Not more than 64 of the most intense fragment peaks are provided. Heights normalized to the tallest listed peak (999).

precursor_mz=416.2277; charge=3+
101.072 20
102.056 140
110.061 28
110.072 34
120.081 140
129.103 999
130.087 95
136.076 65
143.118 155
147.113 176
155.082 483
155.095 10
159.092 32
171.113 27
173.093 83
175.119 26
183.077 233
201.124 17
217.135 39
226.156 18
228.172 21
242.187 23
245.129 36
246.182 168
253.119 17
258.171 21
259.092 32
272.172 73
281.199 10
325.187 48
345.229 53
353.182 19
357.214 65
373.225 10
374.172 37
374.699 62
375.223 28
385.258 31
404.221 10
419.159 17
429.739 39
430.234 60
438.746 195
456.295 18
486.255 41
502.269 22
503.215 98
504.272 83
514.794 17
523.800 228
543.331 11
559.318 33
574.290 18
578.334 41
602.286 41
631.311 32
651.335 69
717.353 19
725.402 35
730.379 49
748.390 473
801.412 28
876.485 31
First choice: EAGLKPFEQ(deam)VK
Probability correct: 99%
Modified residues: deamidation on Q9
Chemical formula: C57H91N13O18
Cleavages seen: 9 of 10
From protein: Long-chain-fatty-acid--CoA ligase 1 (Acsl1, P41216)
Residues: 645-655
Organism: Mus musculus
Order taken from the database: G3-L4
Fragment matches: 147.11 [y1] | 246.18 [y2] | 375.22 [y3] | 504.27 [y4] | 651.34 [y5] | 748.39 [y6] | 374.70 [y6 2+] | 876.49 [y7] | 438.75 [y7 2+] | 523.80 [y9 2+] | 559.32 [y10 2+] | 129.10 [y1-H2O] | 130.09 [y1-NH3] | 228.17 [y2-H2O] | 357.21 [y3-H2O] | 486.26 [y4-H2O] | 730.38 [y6-H2O] | 429.74 [y7-H2O 2+] | 430.23 [y7-NH3 2+] | 514.79 [y9-H2O 2+] | 183.08 [b2-H2O] | 353.18 [b4-H2O] | 578.33 [b6-H2O] | 725.40 [b7-H2O] | 102.06 [a1] | 173.09 [a2] | 143.12 [GL-CO internal] | 171.11 [GL internal] | 217.14 [PF-CO internal] | 226.16 [KP internal] | 242.19 [LK internal] | 245.13 [PF internal] | 259.09 [EQ(deam) internal] | 373.23 [KPF internal] | 374.17 [PFE internal] | 502.27 [KPFE internal] | 503.22 [PFEQ(deam) internal] | 602.29 [PFEQ(deam)V internal] | 120.08 [imm. F]

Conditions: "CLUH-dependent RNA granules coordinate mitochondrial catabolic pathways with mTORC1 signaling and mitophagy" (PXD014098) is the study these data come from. The biological material was derived from Mus musculus. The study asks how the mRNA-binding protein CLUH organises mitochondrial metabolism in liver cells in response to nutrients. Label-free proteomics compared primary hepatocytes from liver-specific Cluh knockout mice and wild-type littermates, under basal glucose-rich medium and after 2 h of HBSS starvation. Proteins extracted in 4% SDS, acetone precipitated, reduced/alkylated, LysC/trypsin digested, SDB-RPS StageTip desalted; Easy nLC 1000 with 50 cm C18 column, 240 min gradient, Q Exactive Plus DDA top10 HCD; MaxQuant LFQ. The sample was digested using trypsin. Fragmented by HCD.